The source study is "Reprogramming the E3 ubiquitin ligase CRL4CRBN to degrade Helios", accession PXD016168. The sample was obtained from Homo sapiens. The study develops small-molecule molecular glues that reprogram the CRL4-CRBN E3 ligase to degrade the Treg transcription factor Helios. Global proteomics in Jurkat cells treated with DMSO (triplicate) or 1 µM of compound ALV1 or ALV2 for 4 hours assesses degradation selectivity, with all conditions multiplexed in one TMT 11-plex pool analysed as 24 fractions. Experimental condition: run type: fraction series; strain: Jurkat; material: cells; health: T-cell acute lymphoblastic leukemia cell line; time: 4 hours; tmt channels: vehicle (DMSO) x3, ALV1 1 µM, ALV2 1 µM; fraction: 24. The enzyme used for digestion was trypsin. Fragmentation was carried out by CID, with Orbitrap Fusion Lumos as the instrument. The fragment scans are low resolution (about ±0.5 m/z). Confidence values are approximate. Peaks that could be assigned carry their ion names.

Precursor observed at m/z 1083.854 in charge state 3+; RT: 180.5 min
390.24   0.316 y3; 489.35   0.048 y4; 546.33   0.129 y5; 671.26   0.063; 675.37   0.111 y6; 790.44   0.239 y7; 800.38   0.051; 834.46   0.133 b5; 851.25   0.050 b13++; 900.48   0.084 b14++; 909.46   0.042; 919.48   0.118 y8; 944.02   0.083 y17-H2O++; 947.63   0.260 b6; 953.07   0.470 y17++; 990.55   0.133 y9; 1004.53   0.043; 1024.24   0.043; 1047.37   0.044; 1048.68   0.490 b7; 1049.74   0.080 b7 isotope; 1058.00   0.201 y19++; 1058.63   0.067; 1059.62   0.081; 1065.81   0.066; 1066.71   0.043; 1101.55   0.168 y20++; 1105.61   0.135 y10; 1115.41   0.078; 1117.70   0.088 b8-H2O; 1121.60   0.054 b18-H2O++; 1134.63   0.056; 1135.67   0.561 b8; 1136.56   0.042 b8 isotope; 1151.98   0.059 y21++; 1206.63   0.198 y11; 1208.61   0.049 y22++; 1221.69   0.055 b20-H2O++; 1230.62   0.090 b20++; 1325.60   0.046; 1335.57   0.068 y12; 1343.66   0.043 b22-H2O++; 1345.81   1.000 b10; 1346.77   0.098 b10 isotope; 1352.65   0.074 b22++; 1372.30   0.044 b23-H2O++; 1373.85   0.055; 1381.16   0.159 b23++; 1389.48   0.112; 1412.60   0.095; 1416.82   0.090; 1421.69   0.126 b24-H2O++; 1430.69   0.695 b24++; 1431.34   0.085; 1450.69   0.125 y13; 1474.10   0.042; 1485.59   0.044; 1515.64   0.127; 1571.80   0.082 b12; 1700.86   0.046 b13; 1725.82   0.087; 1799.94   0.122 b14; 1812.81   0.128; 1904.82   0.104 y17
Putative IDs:
1. [TMT6plex]-VLDNYLTSPLPEEVDETS[Formyl]AEDEGVSQR	fair, 80%
2. [TMT6plex]-VLDNYLTSPLPEEVDET[Formyl]SAEDEGVSQR	speculative, 10%
Same sequence; the site is what is uncertain.
Organism: Homo sapiens
Measured neutral mass: 3248.540 Da